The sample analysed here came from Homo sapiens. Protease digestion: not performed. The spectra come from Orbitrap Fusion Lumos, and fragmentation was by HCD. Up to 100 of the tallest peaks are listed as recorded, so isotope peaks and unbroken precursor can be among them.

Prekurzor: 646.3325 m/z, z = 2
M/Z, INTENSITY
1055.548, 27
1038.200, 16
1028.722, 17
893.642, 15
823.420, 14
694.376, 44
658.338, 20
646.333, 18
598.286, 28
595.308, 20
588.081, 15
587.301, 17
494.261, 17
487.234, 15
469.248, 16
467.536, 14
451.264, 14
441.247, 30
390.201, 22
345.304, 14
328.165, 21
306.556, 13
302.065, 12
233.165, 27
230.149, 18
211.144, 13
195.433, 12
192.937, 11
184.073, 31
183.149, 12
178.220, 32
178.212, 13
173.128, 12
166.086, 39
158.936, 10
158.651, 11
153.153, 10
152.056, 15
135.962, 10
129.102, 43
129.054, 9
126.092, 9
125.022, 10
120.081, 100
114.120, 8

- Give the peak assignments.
  166.086 → y1 +F
494.261 → y4 +KEA
595.308 → y5 +T
694.376 → y6 +V
823.420 → y7 +E
469.248 → b4
598.286 → b5 +E
1055.548 → b9
328.165 → a3
441.247 → a4
646.333 → p++
390.201 → internal FLE
120.081 → immonium F

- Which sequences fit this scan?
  {"[Gln->pyro-Glu]-QPFLEVTKEAF": 0.99}